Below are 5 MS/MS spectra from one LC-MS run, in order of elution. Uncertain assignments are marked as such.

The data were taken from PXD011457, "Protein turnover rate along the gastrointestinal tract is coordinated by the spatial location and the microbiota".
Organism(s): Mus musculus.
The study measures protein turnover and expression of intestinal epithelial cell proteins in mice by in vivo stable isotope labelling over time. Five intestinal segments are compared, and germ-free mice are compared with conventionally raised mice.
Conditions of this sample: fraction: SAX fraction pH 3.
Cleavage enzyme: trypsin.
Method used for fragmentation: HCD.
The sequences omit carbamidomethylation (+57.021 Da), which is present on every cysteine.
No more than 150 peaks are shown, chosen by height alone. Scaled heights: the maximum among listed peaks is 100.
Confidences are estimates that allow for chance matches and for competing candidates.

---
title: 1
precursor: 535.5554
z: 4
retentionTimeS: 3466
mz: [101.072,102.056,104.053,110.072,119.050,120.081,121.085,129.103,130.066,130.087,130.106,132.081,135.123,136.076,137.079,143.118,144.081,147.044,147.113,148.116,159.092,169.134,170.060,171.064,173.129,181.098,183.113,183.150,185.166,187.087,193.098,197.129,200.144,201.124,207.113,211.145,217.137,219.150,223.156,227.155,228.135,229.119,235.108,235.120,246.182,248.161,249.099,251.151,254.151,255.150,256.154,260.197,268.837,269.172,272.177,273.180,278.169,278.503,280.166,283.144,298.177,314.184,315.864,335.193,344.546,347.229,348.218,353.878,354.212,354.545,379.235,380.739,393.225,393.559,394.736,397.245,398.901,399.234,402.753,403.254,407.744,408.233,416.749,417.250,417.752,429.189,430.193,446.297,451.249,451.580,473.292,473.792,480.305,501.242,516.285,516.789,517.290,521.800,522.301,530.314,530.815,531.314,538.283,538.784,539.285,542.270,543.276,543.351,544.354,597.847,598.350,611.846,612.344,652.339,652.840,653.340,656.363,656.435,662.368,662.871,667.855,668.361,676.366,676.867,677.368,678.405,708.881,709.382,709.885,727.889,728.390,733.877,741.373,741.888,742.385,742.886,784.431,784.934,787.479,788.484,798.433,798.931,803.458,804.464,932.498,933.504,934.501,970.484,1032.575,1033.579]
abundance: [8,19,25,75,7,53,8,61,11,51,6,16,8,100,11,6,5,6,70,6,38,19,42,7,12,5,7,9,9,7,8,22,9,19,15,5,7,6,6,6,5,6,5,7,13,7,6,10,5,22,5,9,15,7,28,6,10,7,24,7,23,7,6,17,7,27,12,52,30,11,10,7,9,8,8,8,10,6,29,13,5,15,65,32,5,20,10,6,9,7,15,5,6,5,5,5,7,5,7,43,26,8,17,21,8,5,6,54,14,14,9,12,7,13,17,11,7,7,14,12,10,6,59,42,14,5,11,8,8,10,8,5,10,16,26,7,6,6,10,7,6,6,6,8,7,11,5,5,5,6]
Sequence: RRAIPTHLNYEMLPVTVK picked at isotope +1
ID confidence: very high
Other contenders: -
Chemical formula: C96H160N28O25S
Backbone bonds with an ion: 12 of 17
Peak identities: 102.056 imm. E | 104.053 imm. M | 110.072 imm. H | 129.103 y1-H2O | 130.087 y1-NH3 | 130.106 y1-H2O isotope | 136.076 imm. Y | 137.079 imm. Y isotope | 147.113 y1 | 148.116 y1 isotope | 169.134 internal-PV-CO | 173.129 internal-VT-CO | 183.113 internal-VT-H2O | 183.150 internal-IP-CO | 197.129 internal-PV | 201.124 internal-VT | 211.145 internal-IP | 223.156 internal-HL-CO | 228.135 internal-LN | 246.182 y2 | 251.151 internal-HL | 272.177 y5 2+ | 278.169 b7 3+ | 278.503 b7 3+ isotope | 280.166 internal-PVT-H2O | 298.177 internal-PVT | 315.864 b8 3+ | 347.229 y3 | 348.218 b6 2+ | 353.878 b9 3+ | 354.212 b9 3+ isotope | 354.545 b9 3+ 2nd isotope | 397.245 internal-PVTV | 407.744 b7-H2O 2+ | 408.233 b10 3+ | 416.749 b7 2+ | 417.250 b7 2+ isotope | 417.752 b7 2+ 2nd isotope | 446.297 y4 | 451.249 b11 3+ | 451.580 b11 3+ isotope | 473.292 b8 2+ | 473.792 b8 2+ isotope | 480.305 b4-NH3 | 521.800 b9-NH3 2+ | 522.301 b9-NH3 2+ isotope | 530.314 b9 2+ | 530.815 b9 2+ isotope | 531.314 b9 2+ 2nd isotope | 543.351 y5 | 544.354 y5 isotope | 611.846 b10 2+ | 612.344 b10 2+ isotope | 656.435 y6 | 667.855 b11-NH3 2+ | 668.361 b11-NH3 2+ isotope | 676.366 b11 2+ | 676.867 b11 2+ isotope | 677.368 b11 2+ 2nd isotope | 678.405 b6-NH3 | 741.888 b12 2+ | 742.385 b12 2+ isotope | 742.886 b12 2+ 2nd isotope | 787.479 y7 | 788.484 y7 isotope | 798.433 b13 2+ | 798.931 b13 2+ isotope

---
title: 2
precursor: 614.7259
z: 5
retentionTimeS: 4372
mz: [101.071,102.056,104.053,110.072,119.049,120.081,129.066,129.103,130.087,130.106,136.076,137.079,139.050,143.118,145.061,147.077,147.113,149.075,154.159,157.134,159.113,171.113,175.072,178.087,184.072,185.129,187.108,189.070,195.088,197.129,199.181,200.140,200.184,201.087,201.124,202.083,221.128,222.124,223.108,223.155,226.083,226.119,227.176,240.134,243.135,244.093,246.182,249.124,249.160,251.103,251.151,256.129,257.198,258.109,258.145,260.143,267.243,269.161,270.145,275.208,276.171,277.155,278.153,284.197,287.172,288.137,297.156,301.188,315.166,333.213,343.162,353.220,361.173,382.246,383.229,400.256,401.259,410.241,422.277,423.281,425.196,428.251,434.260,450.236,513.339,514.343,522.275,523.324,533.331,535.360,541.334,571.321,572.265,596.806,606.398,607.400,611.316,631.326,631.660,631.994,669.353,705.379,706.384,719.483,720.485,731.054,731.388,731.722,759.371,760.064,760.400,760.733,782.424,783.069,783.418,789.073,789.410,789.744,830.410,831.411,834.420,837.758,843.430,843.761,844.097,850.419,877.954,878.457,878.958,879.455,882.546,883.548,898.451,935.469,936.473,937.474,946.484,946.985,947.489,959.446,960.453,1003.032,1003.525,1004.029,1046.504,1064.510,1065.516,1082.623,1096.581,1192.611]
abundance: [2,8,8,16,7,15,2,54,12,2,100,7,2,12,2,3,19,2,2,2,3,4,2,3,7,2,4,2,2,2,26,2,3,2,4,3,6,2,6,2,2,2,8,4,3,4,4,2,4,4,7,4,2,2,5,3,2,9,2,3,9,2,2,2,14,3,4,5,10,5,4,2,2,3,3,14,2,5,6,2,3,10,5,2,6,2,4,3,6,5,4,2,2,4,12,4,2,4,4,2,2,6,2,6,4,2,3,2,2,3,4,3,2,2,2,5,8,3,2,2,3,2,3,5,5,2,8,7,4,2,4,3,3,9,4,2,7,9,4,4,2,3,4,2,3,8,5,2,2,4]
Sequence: ILGSGIYSSSVLHGMVFKKETEGDVTSVK picked at isotope +1
ID confidence: very high
Other contenders: -
Chemical formula: C136H222N34O44S
Backbone bonds with an ion: 19 of 28
Peak identities: 102.056 imm. E | 104.053 imm. M | 110.072 imm. H | 120.081 imm. F | 129.103 y1-H2O | 130.087 y1-NH3 | 130.106 y1-H2O isotope | 136.076 imm. Y | 137.079 imm. Y isotope | 143.118 internal-LG-CO | 145.061 internal-GS | 147.077 internal-SS-CO | 147.113 y1 | 159.113 internal-SV-CO | 171.113 internal-LG | 175.072 internal-SS | 184.072 internal-GSG-H2O | 187.108 internal-SV | 189.070 internal-GM | 195.088 internal-HG | 199.181 a2 | 200.184 a2 isotope | 201.124 internal-VT | 202.083 internal-GSG | 223.108 internal-YS-CO | 223.155 internal-LH-CO | 227.176 b2 | 240.134 internal-KE-H2O | 246.182 y2 | 249.160 internal-IY-CO | 251.103 internal-YS | 251.151 internal-LH | 257.198 internal-KK | 258.145 internal-KE | 276.171 internal-FK | 277.155 internal-IY | 284.197 b3 | 288.137 internal-GMV | 315.166 internal-LGSG | 333.213 y3 | 353.220 b4-H2O | 361.173 internal-SSSV | 400.256 a5 | 401.259 a5 isotope | 410.241 b5-H2O | 425.196 internal-HGMV | 428.251 b5 | 434.260 y4 | 513.339 a6 | 514.343 a6 isotope | 523.324 b6-H2O | 533.331 y5 | 541.334 b6 | 596.806 y11 2+ | 631.326 y17 3+ | 631.660 y17 3+ isotope | 631.994 y17 3+ 2nd isotope | 705.379 y7 | 706.384 y7 isotope | 731.054 y20 3+ | 731.388 y20 3+ isotope | 731.722 y20 3+ 2nd isotope | 760.064 y21 3+ | 760.400 y21 3+ isotope | 760.733 y21 3+ 2nd isotope | 789.073 y22 3+ | 789.410 y22 3+ isotope | 789.744 y22 3+ 2nd isotope | 834.420 y8 | 843.430 y23 3+ | 843.761 y23 3+ isotope | 844.097 y23 3+ 2nd isotope | 877.954 y16 2+ | 878.457 y16 2+ isotope | 878.958 y16 2+ 2nd isotope | 879.455 y16 2+ 3rd isotope | 935.469 y9 | 936.473 y9 isotope | 937.474 y9 2nd isotope | 946.484 y17 2+ | 946.985 y17 2+ isotope | 947.489 y17 2+ 2nd isotope | 1046.504 y10-H2O | 1064.510 y10 | 1065.516 y10 isotope | 1192.611 y11

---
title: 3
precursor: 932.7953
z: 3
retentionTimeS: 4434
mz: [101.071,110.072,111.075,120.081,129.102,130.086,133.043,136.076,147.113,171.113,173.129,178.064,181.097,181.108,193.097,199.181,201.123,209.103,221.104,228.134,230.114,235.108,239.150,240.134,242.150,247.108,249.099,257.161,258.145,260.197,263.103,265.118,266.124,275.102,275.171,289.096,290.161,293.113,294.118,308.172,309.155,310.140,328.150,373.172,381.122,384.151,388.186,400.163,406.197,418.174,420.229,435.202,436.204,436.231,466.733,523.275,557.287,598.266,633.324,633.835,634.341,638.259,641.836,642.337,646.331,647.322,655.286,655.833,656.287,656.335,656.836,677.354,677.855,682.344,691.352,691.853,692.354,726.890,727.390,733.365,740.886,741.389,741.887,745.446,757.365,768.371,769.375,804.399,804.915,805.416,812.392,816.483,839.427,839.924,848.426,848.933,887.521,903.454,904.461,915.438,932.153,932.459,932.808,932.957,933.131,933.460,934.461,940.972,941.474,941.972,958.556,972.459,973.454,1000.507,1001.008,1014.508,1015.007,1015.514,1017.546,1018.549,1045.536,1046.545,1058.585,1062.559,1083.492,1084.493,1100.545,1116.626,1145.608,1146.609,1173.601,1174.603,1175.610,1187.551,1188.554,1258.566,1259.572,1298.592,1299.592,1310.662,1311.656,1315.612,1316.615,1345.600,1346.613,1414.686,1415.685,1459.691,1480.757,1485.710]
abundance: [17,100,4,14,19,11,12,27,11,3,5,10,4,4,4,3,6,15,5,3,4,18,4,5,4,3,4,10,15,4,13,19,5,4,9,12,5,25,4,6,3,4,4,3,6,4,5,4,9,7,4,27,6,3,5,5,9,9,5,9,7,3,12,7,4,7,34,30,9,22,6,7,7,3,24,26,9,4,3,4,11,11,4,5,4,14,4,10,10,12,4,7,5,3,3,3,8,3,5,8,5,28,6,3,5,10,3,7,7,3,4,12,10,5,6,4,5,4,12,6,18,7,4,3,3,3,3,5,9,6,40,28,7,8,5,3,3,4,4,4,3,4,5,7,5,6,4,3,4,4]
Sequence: DFLNRSAQLQHAVQSQGFIGYCQK picked at isotope +1
ID confidence: very high
Other contenders: -
Chemical formula: C122H187N37O37S
Backbone bonds with an ion: 20 of 23
Peak identities: 101.071 imm. Q | 110.072 imm. H | 111.075 imm. H isotope | 120.081 imm. F | 129.102 y1-H2O | 130.086 y1-NH3 | 133.043 imm. C(cam) | 136.076 imm. Y | 147.113 y1 | 171.113 internal-AV | 181.108 internal-HA-CO | 209.103 internal-HA | 228.134 internal-LN | 235.108 a2 | 242.150 internal-QL | 257.161 y2-H2O | 258.145 y2-NH3 | 263.103 b2 | 266.124 internal-QH | 275.171 y2 | 289.096 internal-CQ | 308.172 internal-HAV | 328.150 y5 2+ | 381.122 internal-GYC | 418.174 y3-NH3 | 435.202 y3 | 436.204 y3 isotope | 436.231 internal-QHAV | 466.733 b8 2+ | 523.275 b9 2+ | 598.266 y4 | 638.259 y5-NH3 | 646.331 b5 | 647.322 b11-NH3 2+ | 655.286 y5 | 655.833 b11 2+ | 656.287 y5 isotope | 656.335 b11 2+ isotope | 656.836 b11 2+ 2nd isotope | 682.344 b12-H2O 2+ | 691.352 b12 2+ | 691.853 b12 2+ isotope | 692.354 b12 2+ 2nd isotope | 733.365 b6 | 740.886 b13 2+ | 741.389 b13 2+ isotope | 741.887 b13 2+ 2nd isotope | 768.371 y6 | 769.375 y6 isotope | 804.399 b7 | 804.915 b14 2+ | 805.416 b14 2+ isotope | 839.427 b15-H2O 2+ | 839.924 b15-H2O 2+ isotope | 848.426 b15 2+ | 848.933 b15 2+ isotope | 903.454 b16-H2O 2+ | 915.438 y7 | 932.459 prec 3+ | 940.972 b17 2+ | 941.474 b17 2+ isotope | 941.972 b17 2+ 2nd isotope | 972.459 y8 | 1014.508 b18 2+ | 1015.007 b18 2+ isotope | 1015.514 b18 2+ 2nd isotope | 1017.546 a9 | 1018.549 a9 isotope | 1045.536 b9 | 1046.545 b9 isotope | 1083.492 y9-NH3 | 1084.493 y9-NH3 isotope | 1145.608 a10 | 1146.609 a10 isotope | 1173.601 b10 | 1174.603 b10 isotope | 1175.610 b10 2nd isotope | 1187.551 y10 | 1188.554 y10 isotope | 1298.592 y11-NH3 | 1299.592 y11-NH3 isotope | 1310.662 b11 | 1311.656 b11 isotope | 1315.612 y11 | 1316.615 b23-NH3 2+ | 1414.686 y12 | 1415.685 y12 isotope | 1480.757 b13 | 1485.710 y13

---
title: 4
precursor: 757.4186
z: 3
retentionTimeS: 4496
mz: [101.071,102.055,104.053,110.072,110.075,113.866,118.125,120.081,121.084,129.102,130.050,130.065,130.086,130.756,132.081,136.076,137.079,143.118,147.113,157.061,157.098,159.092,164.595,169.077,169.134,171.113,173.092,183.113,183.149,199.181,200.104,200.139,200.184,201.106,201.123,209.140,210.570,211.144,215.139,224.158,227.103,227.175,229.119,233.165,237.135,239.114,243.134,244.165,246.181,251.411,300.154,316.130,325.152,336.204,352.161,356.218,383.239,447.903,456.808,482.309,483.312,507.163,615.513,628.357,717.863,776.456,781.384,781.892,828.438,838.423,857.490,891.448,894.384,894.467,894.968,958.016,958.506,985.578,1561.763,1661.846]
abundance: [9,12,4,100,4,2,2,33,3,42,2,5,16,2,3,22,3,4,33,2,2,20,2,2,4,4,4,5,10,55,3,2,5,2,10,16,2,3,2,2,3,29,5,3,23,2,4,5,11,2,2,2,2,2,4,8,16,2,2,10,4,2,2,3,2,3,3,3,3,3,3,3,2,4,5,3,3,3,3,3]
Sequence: LLEWTKRENLEFIDVHVK picked at isotope +1
ID confidence: high
Other contenders: -
Chemical formula: C105H165N27O29
Backbone bonds with an ion: 7 of 17
Peak identities: 102.055 imm. E | 110.072 imm. H | 120.081 imm. F | 121.084 imm. F isotope | 129.102 y1-H2O | 130.086 y1-NH3 | 147.113 y1 | 159.092 imm. W | 199.181 a2 | 200.184 a2 isotope | 201.123 internal-ID-CO | 209.140 internal-VH-CO | 215.139 internal-LE-CO | 227.175 b2 | 229.119 internal-ID | 237.135 internal-VH | 243.134 internal-LE | 246.181 y2 | 316.130 internal-EW | 336.204 internal-VHV | 352.161 internal-DVH | 356.218 b3 | 383.239 y3 | 482.309 y4 | 483.312 y4 isotope | 828.438 b13-NH3 2+ | 857.490 y7 | 894.467 b14 2+ | 894.968 b14 2+ isotope

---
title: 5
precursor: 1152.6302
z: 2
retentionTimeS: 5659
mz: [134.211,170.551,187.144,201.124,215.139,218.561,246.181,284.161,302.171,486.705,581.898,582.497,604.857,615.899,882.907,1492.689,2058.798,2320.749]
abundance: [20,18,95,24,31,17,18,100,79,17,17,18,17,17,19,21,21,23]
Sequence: TLSLTSVELSENSLRDLQAVK picked at isotope +1
ID confidence: low
Other contenders: -
Peak identities: 187.144 a2 | 201.124 internal-LS | 215.139 b2 | 246.181 y2 | 284.161 b3-H2O | 302.171 b3